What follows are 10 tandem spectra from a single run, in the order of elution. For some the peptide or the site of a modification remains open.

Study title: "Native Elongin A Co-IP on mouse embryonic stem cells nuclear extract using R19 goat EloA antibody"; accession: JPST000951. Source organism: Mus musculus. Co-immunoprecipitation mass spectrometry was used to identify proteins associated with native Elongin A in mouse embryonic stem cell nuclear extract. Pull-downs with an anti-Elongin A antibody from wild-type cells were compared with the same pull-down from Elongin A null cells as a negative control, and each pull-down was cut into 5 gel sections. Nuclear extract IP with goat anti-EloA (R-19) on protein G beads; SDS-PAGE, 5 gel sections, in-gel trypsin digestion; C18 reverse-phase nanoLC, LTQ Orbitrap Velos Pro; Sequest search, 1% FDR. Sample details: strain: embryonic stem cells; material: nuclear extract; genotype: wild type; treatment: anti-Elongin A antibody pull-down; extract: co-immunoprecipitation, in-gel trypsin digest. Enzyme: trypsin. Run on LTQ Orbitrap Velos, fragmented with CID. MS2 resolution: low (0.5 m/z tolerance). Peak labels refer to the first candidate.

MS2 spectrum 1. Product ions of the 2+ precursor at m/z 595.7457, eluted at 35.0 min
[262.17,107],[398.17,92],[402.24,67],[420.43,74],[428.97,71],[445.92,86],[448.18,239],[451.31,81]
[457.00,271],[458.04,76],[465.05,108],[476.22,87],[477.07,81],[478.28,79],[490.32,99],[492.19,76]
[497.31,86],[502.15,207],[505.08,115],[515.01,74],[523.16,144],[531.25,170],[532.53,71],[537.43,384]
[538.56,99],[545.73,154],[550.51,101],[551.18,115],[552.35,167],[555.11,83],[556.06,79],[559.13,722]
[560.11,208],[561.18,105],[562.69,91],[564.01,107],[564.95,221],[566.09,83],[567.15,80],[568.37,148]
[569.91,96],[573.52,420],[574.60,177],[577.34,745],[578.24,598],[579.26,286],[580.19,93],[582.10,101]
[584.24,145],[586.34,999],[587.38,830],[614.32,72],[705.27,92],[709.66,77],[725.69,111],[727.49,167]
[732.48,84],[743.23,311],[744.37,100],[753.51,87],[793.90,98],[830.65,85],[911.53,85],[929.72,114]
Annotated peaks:
mz,ion
262.17,y2
448.18,y4
577.34,y5
451.31,b4
614.32,b5
743.23,b6
744.37,b6 isotope
Putative IDs:
1. TYADYESVNE, probability 0.95

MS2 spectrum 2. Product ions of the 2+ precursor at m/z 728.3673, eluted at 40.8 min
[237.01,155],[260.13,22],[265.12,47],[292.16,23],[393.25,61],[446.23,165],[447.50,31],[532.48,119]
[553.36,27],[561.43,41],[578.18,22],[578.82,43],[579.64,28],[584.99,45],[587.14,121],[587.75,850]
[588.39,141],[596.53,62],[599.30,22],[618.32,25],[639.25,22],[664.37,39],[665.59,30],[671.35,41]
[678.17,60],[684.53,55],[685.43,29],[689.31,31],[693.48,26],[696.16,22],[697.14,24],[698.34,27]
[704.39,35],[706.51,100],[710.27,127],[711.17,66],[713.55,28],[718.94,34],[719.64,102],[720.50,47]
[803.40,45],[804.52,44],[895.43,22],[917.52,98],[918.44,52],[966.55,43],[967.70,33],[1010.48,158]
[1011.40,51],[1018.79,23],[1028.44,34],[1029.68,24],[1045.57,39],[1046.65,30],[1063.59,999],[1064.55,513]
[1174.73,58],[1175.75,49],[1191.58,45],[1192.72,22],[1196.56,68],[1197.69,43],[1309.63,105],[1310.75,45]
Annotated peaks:
mz,ion
260.13,y2
446.23,y3
561.43,y4
803.40,y6
966.55,y7
1063.59,y8
532.48,y8++
1191.58,y9
265.12,b2
393.25,b3
895.43,b7
1010.48,b8
1196.56,b9
1309.63,b10
671.35,y5-H2O
1045.57,y8-H2O
237.01,a2
719.64,p-H2O++
967.70,y7 isotope
1011.40,b8 isotope
1064.55,y8 isotope
1192.72,y9 isotope
1197.69,b9 isotope
1310.75,b10 isotope
Putative IDs:
1. TYQPYNKDWIK, probability 0.99

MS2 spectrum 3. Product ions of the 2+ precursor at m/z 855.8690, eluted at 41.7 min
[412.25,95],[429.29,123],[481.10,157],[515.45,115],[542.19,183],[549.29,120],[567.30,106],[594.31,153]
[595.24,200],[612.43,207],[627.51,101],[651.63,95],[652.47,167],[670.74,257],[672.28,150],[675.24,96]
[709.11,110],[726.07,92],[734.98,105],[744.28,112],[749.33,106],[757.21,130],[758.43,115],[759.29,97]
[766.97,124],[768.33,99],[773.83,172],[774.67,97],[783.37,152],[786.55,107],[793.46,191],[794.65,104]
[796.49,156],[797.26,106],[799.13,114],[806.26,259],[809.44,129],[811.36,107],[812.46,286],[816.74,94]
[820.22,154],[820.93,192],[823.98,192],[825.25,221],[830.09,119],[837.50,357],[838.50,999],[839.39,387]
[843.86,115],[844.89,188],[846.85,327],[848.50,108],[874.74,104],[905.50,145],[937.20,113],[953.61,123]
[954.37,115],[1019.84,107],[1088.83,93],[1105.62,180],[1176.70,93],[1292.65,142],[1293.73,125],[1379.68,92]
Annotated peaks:
mz,ion
806.26,y7
953.61,y8
1292.65,y12
1379.68,y13
905.50,b9
1105.62,b11
612.43,b7-H2O
846.85,p-H2O++
1293.73,y12 isotope
Putative IDs:
1. AM[Oxidation]LSGPGQFAENETNE, probability 0.50
2. AMLSGP[Oxidation]GQFAENETNE, probability 0.05
Localization is not certain.

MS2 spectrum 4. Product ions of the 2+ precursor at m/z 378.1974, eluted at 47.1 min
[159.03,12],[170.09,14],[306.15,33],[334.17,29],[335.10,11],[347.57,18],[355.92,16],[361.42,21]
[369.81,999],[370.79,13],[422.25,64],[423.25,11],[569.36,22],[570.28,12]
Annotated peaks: no ion series assigned
Putative IDs: no peptide assigned

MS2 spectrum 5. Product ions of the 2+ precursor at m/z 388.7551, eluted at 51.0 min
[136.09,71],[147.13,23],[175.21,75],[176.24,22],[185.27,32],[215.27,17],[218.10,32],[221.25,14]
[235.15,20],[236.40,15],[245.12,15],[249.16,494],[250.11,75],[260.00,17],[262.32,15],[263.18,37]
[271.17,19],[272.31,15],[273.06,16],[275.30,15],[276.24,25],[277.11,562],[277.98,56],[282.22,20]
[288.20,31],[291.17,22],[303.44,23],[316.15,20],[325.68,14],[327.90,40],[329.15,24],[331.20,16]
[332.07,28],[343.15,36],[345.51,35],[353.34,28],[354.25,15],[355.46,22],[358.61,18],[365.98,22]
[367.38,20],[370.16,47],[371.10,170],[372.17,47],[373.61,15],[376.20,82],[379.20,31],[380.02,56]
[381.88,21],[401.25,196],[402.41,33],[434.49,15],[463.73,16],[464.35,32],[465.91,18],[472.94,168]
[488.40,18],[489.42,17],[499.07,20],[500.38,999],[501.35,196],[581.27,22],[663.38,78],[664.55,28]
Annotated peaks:
mz,ion
147.13,y1
218.10,y2
276.24,b2
371.10,b3-H2O or y4-NH3
Putative IDs:
1. FKLGLAK, probability 0.30

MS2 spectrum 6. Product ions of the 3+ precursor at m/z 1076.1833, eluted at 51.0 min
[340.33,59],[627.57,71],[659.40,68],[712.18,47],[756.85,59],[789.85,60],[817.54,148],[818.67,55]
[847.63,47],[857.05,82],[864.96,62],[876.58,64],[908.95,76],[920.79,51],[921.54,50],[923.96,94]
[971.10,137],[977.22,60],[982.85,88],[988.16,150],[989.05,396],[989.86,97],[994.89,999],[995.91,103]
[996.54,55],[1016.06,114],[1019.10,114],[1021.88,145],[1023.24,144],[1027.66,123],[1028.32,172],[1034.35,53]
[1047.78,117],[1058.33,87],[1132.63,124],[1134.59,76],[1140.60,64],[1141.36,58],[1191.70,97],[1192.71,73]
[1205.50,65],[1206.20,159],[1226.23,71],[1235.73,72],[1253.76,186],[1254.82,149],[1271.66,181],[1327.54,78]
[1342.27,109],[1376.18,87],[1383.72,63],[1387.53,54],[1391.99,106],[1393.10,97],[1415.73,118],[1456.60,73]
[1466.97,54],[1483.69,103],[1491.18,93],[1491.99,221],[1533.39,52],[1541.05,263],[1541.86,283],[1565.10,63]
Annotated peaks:
mz,ion
1047.78,y11
1387.53,y14
817.54,b7
1140.60,b10
1253.76,b11
627.57,b11++
1565.10,b14
920.79,b16++
1327.54,b25++
1391.99,b26++
971.10,b27+++
1491.18,b28++
994.89,b28+++
1541.05,b29++
1027.66,b29+++
1235.73,b11-H2O
818.67,b7 isotope
1254.82,b11 isotope
Putative IDs:
1. RIEPFSSPPELPDVM[Oxidation]KPQDSGGSANEQAVQ, probability 0.75

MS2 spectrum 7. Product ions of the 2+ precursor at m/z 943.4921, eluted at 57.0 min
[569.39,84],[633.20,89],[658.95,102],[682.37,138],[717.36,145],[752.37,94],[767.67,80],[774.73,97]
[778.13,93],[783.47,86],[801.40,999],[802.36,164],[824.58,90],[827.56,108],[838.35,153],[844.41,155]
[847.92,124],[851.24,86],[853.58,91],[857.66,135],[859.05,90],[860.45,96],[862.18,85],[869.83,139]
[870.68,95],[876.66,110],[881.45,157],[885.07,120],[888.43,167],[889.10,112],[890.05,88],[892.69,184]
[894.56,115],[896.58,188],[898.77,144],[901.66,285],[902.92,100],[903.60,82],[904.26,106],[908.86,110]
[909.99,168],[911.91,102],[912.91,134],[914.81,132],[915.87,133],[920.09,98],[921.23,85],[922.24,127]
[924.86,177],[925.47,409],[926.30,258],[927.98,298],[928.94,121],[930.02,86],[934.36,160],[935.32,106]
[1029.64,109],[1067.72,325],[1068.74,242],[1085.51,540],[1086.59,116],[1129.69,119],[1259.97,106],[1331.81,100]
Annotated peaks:
mz,ion
801.40,y7
1029.64,y9
857.66,b8
1085.51,b10
1067.72,b10-H2O
934.36,p-H2O++
802.36,y7 isotope
1068.74,b10-H2O isotope
1086.59,b10 isotope
Putative IDs:
1. TILSNQTVDIPENVEIT, probability 0.60

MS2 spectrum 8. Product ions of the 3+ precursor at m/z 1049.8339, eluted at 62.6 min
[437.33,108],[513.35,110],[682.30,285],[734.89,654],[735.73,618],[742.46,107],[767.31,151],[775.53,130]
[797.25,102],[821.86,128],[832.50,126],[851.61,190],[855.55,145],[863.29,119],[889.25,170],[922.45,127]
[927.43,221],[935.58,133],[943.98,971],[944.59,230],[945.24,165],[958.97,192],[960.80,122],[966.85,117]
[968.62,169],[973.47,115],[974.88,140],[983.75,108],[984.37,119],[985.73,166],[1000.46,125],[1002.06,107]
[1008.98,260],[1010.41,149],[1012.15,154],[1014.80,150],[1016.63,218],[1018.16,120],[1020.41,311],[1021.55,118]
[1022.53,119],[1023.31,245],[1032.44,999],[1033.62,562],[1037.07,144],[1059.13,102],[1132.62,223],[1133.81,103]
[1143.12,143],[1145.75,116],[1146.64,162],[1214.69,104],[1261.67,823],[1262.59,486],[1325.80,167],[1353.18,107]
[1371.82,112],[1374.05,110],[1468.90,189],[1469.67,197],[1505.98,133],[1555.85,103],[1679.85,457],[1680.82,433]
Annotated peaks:
mz,ion
1032.44,y9
1371.82,y12
734.89,y13++
1555.85,y14
821.86,y15++
943.98,y17++
1143.12,y20++
863.29,b8
1132.62,b10
1261.67,b11
797.25,b14++
1679.85,b15
889.25,b16++
1002.06,b18++
1033.62,y9 isotope
1133.81,b10 isotope
1262.59,b11 isotope
1680.82,b15 isotope
Putative IDs:
1. ADDTFEALRIEPFSSPPELPDVM[Oxidation]KPQDS, probability 0.85

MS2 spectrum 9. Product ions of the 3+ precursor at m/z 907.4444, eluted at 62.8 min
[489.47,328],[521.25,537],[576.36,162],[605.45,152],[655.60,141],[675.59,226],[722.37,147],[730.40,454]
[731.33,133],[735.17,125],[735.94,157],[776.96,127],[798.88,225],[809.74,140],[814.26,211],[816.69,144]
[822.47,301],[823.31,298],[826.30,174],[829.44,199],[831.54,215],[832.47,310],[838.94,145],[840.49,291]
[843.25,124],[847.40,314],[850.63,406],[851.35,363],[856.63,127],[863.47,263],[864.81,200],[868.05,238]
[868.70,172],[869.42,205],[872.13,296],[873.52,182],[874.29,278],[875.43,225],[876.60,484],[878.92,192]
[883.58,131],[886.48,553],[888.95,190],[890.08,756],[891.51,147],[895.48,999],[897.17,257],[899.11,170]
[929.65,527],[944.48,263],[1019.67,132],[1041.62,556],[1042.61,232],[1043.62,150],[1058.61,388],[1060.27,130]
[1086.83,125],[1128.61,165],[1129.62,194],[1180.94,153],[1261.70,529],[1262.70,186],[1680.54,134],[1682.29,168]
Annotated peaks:
mz,ion
605.45,y5
847.40,y7
944.48,y8
1041.62,y9
521.25,y9++
1128.61,y10
730.40,y13++
851.35,y15++
929.65,y16++
863.47,b8
1019.67,b9
1261.70,b11
840.49,b15++
888.95,b16++
1058.61,b19++
829.44,y7-H2O
831.54,b15-H2O++
722.37,a7
1042.61,y9 isotope
1262.70,b11 isotope
Putative IDs:
1. ADDTFEALRIEPFSSPPELPDVM[Oxidation]K, probability 0.85

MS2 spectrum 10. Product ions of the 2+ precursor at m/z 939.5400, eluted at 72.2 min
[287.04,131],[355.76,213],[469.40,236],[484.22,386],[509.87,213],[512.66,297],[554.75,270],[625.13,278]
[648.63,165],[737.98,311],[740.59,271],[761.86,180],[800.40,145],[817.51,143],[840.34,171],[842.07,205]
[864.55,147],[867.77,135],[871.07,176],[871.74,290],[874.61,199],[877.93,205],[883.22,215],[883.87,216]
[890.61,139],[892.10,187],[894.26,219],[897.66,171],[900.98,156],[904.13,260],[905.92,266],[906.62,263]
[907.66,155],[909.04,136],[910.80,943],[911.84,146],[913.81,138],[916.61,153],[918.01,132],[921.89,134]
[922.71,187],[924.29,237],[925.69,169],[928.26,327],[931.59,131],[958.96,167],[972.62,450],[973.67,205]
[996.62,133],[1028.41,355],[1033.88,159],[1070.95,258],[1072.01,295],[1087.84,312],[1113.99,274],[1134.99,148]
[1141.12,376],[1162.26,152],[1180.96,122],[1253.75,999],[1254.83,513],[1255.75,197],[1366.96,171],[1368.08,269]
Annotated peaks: no ion series assigned
Putative IDs: no reliable match